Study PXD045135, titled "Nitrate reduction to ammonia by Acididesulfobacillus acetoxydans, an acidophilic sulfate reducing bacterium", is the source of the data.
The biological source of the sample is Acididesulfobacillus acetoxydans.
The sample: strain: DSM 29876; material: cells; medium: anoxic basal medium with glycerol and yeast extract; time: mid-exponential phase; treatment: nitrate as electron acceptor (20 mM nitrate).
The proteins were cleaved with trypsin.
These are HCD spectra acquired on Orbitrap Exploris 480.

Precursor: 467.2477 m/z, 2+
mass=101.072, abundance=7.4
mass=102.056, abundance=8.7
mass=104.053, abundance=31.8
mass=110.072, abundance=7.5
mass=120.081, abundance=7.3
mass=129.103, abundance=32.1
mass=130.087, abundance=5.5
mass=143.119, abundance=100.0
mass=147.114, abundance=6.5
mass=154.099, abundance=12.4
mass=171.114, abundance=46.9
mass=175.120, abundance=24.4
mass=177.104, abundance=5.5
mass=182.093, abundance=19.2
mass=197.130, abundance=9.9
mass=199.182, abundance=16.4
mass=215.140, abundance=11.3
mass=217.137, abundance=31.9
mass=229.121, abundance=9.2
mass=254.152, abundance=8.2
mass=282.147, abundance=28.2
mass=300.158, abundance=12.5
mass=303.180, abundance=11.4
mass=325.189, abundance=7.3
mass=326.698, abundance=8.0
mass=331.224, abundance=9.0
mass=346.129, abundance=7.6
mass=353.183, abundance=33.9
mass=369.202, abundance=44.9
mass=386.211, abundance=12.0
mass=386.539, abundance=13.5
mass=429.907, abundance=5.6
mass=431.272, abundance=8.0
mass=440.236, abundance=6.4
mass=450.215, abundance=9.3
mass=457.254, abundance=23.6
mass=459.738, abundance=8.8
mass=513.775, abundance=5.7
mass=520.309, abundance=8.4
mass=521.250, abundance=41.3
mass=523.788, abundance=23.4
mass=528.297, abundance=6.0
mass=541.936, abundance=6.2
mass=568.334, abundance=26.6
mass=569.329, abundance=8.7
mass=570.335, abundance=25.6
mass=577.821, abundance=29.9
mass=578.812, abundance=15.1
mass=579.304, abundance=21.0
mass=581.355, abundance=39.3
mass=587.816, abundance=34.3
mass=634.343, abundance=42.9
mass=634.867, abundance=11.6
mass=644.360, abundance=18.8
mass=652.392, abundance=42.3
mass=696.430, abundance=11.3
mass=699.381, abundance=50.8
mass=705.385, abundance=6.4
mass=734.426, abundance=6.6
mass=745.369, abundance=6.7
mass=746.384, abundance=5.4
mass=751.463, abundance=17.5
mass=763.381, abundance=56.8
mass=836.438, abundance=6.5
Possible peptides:
1. AVEIAM[Oxidation]QR	very high, 99%
Modifications: oxidation on M6
Cleavages seen: 6 of 7
Stretches of unproven order: A1-V2
Interpreted peaks:
143.119 a(2)
763.381 y(6)
699.381 y(6)-64
171.114 b(2)
634.343 y(5)
521.250 y(4)
104.053 imm M
282.147 b(3)-18
175.120 y(1)
457.254 y(4)-64
300.158 b(3)
303.180 y(2)
450.215 y(3)
102.056 imm E
101.072 imm Q
745.369 y(6)-18